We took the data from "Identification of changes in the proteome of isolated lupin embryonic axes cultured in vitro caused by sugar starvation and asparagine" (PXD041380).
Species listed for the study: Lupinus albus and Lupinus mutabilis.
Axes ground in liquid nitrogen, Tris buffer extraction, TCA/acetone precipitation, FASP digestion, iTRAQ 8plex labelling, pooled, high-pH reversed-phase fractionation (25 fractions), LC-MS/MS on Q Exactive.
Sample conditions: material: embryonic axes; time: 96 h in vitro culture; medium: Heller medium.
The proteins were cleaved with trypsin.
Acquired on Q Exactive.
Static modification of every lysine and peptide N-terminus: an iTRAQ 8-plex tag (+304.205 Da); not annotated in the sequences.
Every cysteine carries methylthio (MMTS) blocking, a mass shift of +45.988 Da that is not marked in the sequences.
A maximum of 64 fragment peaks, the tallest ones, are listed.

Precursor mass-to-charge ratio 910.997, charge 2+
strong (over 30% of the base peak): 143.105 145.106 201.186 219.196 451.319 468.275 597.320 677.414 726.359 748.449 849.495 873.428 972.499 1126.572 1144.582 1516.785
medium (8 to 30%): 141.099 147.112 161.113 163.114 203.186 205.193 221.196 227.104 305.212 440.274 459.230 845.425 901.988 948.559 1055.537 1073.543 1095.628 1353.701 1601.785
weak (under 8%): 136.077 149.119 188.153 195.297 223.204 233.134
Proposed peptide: YEEFVTAPEK
Confidence: 99%
Other possibilities: none close
Elemental formula: C70[13C]14H129N17[15N]2O25
Calculated mass: 1819.9817 Da
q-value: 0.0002
Observed mass: 1819.979 Da
Order not fixed by the main ion series: P8-E9
Assignments:
- y1+, 451.319
- y3+, 677.414
- y4+, 748.449
- y5+, 849.495
- y6+, 948.559
- y7+, 1095.628
- y9+, 1353.701
- b1+, 468.275
- b2+, 597.320
- b3+, 726.359
- b4+, 873.428
- b5+, 972.499
- b6+, 1073.543
- b7+, 1144.582
- b6-H2O+, 1055.537
- b7-H2O+, 1126.572
- a1+, 440.274
- parent-H2O++, 901.988
- int. PE, 227.104
- imm Y, 136.077
- tag ion, 305.212